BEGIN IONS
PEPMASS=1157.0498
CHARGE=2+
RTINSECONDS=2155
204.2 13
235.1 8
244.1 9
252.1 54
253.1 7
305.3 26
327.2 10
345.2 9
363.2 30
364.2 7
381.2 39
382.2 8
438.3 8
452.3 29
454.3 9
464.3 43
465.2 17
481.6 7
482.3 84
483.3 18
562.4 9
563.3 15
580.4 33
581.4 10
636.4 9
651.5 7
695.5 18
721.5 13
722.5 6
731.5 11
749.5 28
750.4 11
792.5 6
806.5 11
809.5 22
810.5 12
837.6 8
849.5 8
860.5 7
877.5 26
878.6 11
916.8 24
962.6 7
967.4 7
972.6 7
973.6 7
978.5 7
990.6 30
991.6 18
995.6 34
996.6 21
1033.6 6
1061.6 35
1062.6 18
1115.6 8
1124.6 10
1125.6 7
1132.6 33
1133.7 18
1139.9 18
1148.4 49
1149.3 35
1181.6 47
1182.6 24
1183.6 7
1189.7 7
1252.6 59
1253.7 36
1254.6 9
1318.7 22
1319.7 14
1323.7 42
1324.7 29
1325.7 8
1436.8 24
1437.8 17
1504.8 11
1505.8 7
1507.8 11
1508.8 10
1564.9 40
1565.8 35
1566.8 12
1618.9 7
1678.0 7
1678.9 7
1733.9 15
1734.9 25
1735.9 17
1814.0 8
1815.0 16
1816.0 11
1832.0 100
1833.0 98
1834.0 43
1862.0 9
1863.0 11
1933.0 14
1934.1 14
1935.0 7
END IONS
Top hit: HNETPGLGALAAGEWNDQFTGK
Match confidence: secure, 99%
Other possibilities: n/a
Theoretical neutral mass: 2312.0822 Da | Error: +1.2 ppm | Explained intensity: 88% | Observed mass: 2312.085 Da
Peak identities: 204.2: y2 | 235.1: b2-NH3 | 252.1: b2 | 305.3: y3 | 363.2: b3-H2O | 381.2: b3 | 382.2: b3 M+1 | 452.3: y4 | 454.3: a4 | 464.3: b4-H2O | 482.3: b4 | 483.3: b4 M+1 | 562.4: y5-H2O or b5-NH3 | 563.3: y5-NH3 | 580.4: y5 | 581.4: y5 M+1 | 636.4: b6 | 695.5: y6 | 721.5: a7 | 731.5: b7-H2O | 749.5: b7 | 750.4: b7 M+1 | 792.5: y7-NH3 | 806.5: b8 | 809.5: y7 | 810.5: y7 M+1 | 849.5: a9 | 860.5: b9-NH3 | 877.5: b9 | 878.6: b9 M+1 | 916.8: y18++ | 962.6: a10 | 972.6: b10-H2O | 978.5: y8-NH3 | 990.6: b10 | 991.6: b10 M+1 | 995.6: y8 | 996.6: y8 M+1 | 1033.6: a11 | 1061.6: b11 | 1062.6: b11 M+1 | 1115.6: b12-NH3 | 1124.6: y9 | 1125.6: y9 M+1 | 1132.6: b12 | 1133.7: b12 M+1 | 1148.4: precursor-H2O++ | 1181.6: y10 | 1182.6: y10 M+1 | 1189.7: b13 | 1252.6: y11 | 1253.7: y11 M+1 | 1318.7: b14 | 1319.7: b14 M+1 | 1323.7: y12 | 1324.7: y12 M+1 | 1436.8: y13 | 1437.8: y13 M+1 | 1504.8: b15 | 1505.8: b15 M+1 | 1507.8: y14 | 1508.8: y14 M+1 | 1564.9: y15 | 1565.8: y15 M+1 | 1618.9: b16 | 1678.0: y16 | 1678.9: y16 M+1 | 1733.9: b17 | 1734.9: y17 | 1735.9: y17 M+1 | 1814.0: y18-H2O | 1815.0: y18-NH3 | 1816.0: y18-NH3 M+1 | 1832.0: y18 | 1833.0: y18 M+1 | 1862.0: b18 | 1863.0: b18 M+1 | 1933.0: y19 | 1934.1: y19 M+1

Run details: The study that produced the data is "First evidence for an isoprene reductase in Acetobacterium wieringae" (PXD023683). Experimental condition: organism: enrichment culture (Acetobacterium wieringae and Comamonas sp.); material: cells; medium: H2/bicarbonate minimal medium; treatment: no isoprene; time: 10 days. Proteolysis: trypsin. Instrument: Orbitrap Fusion Lumos; fragmentation: HCD. Fragment tolerance: 0.5 m/z.